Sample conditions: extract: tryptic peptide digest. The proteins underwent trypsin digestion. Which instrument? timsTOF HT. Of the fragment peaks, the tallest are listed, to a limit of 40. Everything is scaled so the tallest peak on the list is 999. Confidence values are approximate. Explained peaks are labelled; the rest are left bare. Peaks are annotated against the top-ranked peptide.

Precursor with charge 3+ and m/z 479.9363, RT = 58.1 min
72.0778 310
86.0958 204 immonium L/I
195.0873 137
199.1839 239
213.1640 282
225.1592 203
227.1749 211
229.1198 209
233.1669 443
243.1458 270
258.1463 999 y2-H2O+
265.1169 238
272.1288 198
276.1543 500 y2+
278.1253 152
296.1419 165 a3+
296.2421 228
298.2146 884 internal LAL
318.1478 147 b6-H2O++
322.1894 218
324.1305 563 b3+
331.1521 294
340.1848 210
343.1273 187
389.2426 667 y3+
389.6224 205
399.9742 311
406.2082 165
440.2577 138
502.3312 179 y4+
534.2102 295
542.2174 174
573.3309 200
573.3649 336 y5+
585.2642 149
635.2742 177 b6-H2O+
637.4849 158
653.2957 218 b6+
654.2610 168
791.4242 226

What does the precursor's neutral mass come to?
That works out to 1436.787 Da: (m/z − 1.00728) × 3.

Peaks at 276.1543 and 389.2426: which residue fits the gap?
Peak-to-peak difference 113.0883; matches leucine or isoleucine (L/I), residue mass 113.0841.

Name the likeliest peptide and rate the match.
1. EGHVETVLALLEK - 99%